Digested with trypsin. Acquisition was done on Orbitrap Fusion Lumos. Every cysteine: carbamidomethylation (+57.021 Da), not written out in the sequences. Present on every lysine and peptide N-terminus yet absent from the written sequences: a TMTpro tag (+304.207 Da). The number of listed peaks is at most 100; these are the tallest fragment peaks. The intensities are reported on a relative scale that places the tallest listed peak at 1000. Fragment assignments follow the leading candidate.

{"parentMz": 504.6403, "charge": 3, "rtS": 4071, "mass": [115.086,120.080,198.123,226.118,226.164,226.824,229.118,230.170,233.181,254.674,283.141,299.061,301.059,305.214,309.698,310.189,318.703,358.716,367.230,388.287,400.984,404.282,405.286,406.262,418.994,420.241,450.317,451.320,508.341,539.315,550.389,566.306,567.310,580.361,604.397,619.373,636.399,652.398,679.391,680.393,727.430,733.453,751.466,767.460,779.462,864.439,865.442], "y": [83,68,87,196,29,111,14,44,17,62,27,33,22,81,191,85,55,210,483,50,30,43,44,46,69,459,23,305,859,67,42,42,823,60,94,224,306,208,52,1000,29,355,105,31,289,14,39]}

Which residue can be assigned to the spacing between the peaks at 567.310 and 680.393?
They sit 113.083 apart, and that matches leucine or isoleucine (L/I) (residue mass 113.084).

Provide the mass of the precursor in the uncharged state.
Evaluating 3 × (m/z − 1.00728) gives 1510.899 Da.

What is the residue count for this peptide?
Number of residues: 8.

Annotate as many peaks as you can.
Imm-F at 120.080, PQ-CO internal at 198.123, PQ internal at 226.118, y1²⁺ at 226.164, y2²⁺ at 254.674, PQG internal at 283.141, intact tag at 305.214, y3-NH3²⁺ at 310.189, y3²⁺ at 318.703, y4-NH3²⁺ at 358.716, y4²⁺ at 367.230, b1 at 420.241, y1 at 451.320, y2 at 508.341, a2 at 539.315, b2 at 567.310, y3-NH3 at 619.373, y3 at 636.399, a3 at 652.398, b3 at 680.393, y4 at 733.453, a4 at 751.466, b4 at 779.462

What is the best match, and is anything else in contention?
N(deam)FLVPQGK, firm, 99%

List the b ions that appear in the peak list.
b1, b2, b3 and b4.

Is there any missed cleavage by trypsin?
None.

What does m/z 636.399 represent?
That's y3 at m/z 636.399, in other words the last 3 residues (QGK), charge 1+.

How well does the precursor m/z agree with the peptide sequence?
The calculated m/z is 504.6408, so the error is -0.9 ppm.